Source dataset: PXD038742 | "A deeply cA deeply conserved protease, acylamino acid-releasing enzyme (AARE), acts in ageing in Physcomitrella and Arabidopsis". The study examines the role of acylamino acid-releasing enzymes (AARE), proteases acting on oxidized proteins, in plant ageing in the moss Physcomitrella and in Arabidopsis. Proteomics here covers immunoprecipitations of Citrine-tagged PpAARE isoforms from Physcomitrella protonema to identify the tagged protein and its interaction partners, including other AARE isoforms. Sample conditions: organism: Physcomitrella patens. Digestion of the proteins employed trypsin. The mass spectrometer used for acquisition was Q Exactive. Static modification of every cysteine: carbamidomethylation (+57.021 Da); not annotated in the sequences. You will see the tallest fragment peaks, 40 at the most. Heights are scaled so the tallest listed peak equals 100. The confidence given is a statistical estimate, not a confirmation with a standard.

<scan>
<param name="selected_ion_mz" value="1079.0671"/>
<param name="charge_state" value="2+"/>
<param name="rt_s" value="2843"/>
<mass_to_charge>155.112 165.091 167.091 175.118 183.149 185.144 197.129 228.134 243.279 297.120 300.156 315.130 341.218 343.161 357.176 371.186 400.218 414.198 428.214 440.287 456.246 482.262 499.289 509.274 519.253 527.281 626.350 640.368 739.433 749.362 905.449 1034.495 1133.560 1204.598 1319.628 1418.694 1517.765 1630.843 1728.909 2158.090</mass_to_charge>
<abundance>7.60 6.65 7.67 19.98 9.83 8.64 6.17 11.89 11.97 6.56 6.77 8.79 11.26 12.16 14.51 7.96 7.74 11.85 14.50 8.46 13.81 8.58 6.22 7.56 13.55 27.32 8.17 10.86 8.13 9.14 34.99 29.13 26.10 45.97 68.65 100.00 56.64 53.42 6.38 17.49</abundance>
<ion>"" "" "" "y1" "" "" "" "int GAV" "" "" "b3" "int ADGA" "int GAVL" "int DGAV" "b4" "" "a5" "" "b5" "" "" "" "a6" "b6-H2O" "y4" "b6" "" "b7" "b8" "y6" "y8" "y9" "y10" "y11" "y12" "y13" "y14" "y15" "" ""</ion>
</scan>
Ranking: {"LADGAVLVVDAVEGVMVNTER": 0.99}
Calculated monoisotopic mass: 2156.1147 Da
Precursor error: +2.3 ppm
Measured neutral mass: 2156.120 Da
Order taken from the database: L1-D3, G14-V15, M16-V17, N18-E20